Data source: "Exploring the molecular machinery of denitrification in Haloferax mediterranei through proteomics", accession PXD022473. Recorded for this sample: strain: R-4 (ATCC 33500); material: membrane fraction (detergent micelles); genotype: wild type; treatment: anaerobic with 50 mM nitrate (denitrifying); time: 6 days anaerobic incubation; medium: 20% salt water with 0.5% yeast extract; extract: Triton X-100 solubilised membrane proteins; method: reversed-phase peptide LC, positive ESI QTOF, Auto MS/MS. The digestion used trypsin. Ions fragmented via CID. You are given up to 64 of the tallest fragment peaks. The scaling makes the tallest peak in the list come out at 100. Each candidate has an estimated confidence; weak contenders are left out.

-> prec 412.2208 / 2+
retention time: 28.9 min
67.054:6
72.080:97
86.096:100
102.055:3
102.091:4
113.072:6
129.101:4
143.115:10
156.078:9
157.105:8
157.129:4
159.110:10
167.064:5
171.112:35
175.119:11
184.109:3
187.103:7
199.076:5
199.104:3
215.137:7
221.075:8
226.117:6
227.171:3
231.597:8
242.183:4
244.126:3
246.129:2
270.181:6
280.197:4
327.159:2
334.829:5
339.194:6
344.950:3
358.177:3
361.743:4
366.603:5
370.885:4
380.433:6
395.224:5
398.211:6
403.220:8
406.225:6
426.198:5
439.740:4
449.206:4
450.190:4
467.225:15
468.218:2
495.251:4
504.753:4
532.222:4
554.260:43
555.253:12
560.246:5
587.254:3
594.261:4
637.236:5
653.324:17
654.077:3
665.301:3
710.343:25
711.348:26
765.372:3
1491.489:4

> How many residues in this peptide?
Residue count: 7.

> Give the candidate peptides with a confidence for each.
LGVSYER - 0.99

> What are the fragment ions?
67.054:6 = unknown
72.080:97 = imm(V)
86.096:100 = imm(L/I)
102.055:3 = imm(E)
102.091:4 = unknown
113.072:6 = unknown
129.101:4 = unknown
143.115:10 = unknown
156.078:9 = unknown
157.105:8 = unknown
157.129:4 = unknown
159.110:10 = unknown
167.064:5 = unknown
171.112:35 = b2+
175.119:11 = y1+
184.109:3 = unknown
187.103:7 = unknown
199.076:5 = unknown
199.104:3 = unknown
215.137:7 = unknown
221.075:8 = unknown
226.117:6 = unknown
227.171:3 = unknown
231.597:8 = unknown
242.183:4 = a3+
244.126:3 = unknown
246.129:2 = unknown
270.181:6 = b3+
280.197:4 = unknown
327.159:2 = unknown
334.829:5 = unknown
339.194:6 = unknown
344.950:3 = unknown
358.177:3 = unknown
361.743:4 = unknown
366.603:5 = unknown
370.885:4 = unknown
380.433:6 = unknown
395.224:5 = unknown
398.211:6 = unknown
403.220:8 = unknown
406.225:6 = unknown
426.198:5 = unknown
439.740:4 = unknown
449.206:4 = unknown
450.190:4 = unknown
467.225:15 = y3+
468.218:2 = unknown
495.251:4 = unknown
504.753:4 = unknown
532.222:4 = unknown
554.260:43 = y4+
555.253:12 = unknown
560.246:5 = unknown
587.254:3 = unknown
594.261:4 = unknown
637.236:5 = unknown
653.324:17 = y5+
654.077:3 = unknown
665.301:3 = unknown
710.343:25 = y6+
711.348:26 = unknown
765.372:3 = unknown
1491.489:4 = unknown